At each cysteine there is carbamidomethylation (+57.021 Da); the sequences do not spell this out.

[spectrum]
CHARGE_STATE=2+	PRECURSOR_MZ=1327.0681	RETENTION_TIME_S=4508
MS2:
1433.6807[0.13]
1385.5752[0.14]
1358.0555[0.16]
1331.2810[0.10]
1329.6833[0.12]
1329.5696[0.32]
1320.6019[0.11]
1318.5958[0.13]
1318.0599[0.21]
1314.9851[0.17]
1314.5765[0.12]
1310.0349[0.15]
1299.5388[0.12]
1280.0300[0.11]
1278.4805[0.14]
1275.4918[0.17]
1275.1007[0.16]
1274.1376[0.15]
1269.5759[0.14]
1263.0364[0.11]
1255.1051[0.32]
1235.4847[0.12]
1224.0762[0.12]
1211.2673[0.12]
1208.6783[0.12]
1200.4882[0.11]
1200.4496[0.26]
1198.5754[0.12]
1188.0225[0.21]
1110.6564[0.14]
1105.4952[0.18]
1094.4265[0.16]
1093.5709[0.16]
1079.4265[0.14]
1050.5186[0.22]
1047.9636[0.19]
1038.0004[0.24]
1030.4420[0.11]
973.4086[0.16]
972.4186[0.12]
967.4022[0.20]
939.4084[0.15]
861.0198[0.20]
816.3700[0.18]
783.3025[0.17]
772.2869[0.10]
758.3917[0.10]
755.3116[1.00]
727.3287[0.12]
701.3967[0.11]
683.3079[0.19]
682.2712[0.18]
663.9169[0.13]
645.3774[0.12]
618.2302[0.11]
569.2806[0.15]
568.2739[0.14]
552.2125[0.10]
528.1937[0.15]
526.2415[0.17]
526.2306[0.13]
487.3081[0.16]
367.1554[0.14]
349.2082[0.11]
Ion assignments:
m/z 568.2739: y(4)
m/z 683.3079: y(5)
m/z 972.4186: y(8)
m/z 1200.4882: y(11)
m/z 1263.0364: y(23) 2+
m/z 526.2415: b(6)
m/z 755.3116: b(8)
m/z 967.4022: b(10)
m/z 1318.0599: p-H2O 2+
Possible sequences:
1) AGPGGWNDPDMLEIGNGGMTDTEYR (0.90)
Modifications: none
Chemical formula: C111H165N31O41S2
Calculated mass: 2652.1221 Da
Precursor mass error: -0.2 ppm
Backbone bonds with an ion: 8 of 24
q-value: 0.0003

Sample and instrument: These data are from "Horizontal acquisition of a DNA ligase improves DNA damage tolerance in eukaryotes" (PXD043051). Species: Adineta vaga. Sample details: material: whole animal soluble protein extract. The digest was prepared with trypsin. Recorded on timsTOF Pro.